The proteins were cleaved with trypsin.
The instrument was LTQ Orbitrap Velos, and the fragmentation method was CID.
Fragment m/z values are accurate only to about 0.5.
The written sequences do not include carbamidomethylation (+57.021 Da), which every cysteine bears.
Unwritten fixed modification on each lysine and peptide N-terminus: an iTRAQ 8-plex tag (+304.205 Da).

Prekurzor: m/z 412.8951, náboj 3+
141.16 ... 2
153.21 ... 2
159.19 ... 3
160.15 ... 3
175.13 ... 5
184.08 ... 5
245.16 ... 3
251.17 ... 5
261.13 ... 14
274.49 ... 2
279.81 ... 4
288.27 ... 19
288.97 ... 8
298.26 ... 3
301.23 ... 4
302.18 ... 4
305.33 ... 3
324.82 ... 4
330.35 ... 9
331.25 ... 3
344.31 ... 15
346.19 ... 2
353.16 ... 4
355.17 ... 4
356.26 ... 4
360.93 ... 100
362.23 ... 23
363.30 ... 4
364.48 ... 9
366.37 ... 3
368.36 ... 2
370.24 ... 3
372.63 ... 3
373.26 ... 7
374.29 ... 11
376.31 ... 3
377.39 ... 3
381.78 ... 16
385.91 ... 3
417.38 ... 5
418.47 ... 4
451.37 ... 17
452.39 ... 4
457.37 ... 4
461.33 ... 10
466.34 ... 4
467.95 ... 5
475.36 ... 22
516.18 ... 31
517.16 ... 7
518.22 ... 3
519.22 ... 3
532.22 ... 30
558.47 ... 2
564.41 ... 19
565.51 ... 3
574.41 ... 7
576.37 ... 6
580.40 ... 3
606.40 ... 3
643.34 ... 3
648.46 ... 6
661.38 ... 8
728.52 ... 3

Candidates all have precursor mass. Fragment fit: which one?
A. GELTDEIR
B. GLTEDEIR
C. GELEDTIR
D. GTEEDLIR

Option B, GLTEDEIR. Matched b and y ions per candidate: 6 for A, 10 for B, 4 for C and 4 for D.

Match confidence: very high, 99%
What each peak is:
y4: 532.22
b1: 362.23
b2: 475.36
y2: 288.27
y6++: 381.78
b4-H2O++: 344.31
y5: 661.38
b3: 576.37
y1: 175.13
b2-H2O: 457.37
b1 13C: 363.30